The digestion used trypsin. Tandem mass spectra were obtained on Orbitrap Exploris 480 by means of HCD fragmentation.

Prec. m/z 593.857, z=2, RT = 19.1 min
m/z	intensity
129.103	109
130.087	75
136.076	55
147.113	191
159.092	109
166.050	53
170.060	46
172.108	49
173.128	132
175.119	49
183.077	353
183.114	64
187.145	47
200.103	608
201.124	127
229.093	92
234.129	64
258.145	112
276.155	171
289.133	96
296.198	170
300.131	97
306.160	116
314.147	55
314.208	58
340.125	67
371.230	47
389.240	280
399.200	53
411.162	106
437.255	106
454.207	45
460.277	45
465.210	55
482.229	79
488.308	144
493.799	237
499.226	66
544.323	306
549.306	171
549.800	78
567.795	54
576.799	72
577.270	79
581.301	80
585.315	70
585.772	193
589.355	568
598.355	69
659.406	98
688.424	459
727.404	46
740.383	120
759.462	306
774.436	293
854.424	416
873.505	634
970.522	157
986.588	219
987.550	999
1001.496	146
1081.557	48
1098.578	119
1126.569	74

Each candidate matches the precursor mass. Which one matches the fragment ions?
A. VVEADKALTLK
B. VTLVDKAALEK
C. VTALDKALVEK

Answer: B
Count of matched b and y ions: 2 for A, 13 for B and 7 for C.

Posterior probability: 99%
Peak labels: y1 at 147.113; y2 at 276.155; y3 at 389.240; y4 at 460.277; y6 at 659.406; y7 at 774.436; y8 at 873.505; y8^2+ at 437.255; y9 at 986.588; y9^2+ at 493.799; y10^2+ at 544.323; b2 at 201.124; b3 at 314.208; y1-H2O at 129.103; y1-NH3 at 130.087; y2-H2O at 258.145; y3-H2O at 371.230; b2-H2O at 183.114; b3-H2O at 296.198; a2 at 173.128
Looks chimeric with: AQNNAVTVLEK, charge 2, m/z 593.83; its peaks: b2 at 200.103; b3 at 314.147; y4 at 488.308; b5 at 499.226; y5 at 589.355; y6 at 688.424; y7 at 759.462; y9 at 987.550